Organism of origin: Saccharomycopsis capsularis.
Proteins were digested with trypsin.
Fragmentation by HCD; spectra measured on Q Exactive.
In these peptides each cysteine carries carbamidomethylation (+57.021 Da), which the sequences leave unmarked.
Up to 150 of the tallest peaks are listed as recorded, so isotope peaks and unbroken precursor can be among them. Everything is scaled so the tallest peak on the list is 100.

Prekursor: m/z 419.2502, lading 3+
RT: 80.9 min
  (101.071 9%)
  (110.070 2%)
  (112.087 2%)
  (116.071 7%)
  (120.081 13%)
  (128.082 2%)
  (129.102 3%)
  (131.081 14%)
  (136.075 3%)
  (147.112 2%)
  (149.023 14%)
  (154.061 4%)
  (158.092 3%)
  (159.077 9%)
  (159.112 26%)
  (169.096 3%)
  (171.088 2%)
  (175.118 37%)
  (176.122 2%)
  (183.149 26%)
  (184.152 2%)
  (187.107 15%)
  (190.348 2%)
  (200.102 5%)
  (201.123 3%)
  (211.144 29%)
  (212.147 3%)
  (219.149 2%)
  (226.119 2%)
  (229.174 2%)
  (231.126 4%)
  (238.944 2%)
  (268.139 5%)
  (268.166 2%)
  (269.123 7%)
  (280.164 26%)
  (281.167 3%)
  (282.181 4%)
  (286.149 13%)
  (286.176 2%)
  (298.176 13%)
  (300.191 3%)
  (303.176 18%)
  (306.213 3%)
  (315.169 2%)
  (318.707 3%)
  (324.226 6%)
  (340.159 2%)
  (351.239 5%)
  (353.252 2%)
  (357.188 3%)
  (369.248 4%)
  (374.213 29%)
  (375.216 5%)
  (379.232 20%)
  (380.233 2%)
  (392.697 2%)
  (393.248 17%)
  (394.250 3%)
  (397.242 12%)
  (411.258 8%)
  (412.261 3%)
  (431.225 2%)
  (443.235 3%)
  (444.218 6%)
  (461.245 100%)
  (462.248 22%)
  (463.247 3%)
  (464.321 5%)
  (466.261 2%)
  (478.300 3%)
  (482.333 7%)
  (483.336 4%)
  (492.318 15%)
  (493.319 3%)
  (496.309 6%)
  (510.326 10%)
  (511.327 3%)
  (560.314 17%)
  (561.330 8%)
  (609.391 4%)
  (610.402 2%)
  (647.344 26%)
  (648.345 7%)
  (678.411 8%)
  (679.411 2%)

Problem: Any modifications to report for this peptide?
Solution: No, there is none to report.

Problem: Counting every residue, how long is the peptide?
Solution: Residue count: 12.

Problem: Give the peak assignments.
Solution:
ion	m/z
imm Q	101.07
imm R-NH3	112.09
internal SA-CO	131.08
y1-NH3	158.09
internal SA	159.08
internal SV-CO	159.11
internal SV-H2O	169.10
y1	175.12
y1 M+1	176.12
a2	183.15
a2 M+1	184.15
internal SV	187.11
internal AQ	200.10
internal IS	201.12
b2	211.14
b2 M+1	212.15
y4^2	231.13
internal SVV-H2O	268.17
internal PIS-H2O	280.16
internal PIS-H2O M+1	281.17
internal ISV-H2O	282.18
y2-NH3	286.15
internal SVV	286.18
internal PIS	298.18
internal ISV	300.19
y2	303.18
b3-H2O	306.21
y6-H2O^2	315.17
b3	324.23
y3-NH3	357.19
y3	374.21
y3 M+1	375.22
b4-H2O	393.25
b4-H2O M+1	394.25
internal PISV	397.24
b4	411.26
b4 M+1	412.26
y4-H2O	443.24
y4-NH3	444.22
y4	461.25
y4 M+1	462.25
y4 M+2	463.25
a5	482.33
a5 M+1	483.34
b5-H2O	492.32
b5-H2O M+1	493.32
internal PISVV	496.31
b5	510.33
b5 M+1	511.33
y5	560.31
b6	609.39
y6	647.34
y6 M+1	648.35
b7-H2O	678.41
b7-H2O M+1	679.41

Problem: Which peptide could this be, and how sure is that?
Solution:
1. LPISVVSVSAQR	99%

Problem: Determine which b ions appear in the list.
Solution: b2, b3, b4, b5 and b6.

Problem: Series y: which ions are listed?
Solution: y1, y2, y3, y4, y5 and y6.

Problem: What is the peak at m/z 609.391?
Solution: The peak at m/z 609.391 is b6: the first 6 residues (LPISVV), charge 1+.

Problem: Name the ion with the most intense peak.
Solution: The ion y4 gives the peak at m/z 461.245; it corresponds to the last 4 residues (SAQR), charge 1+.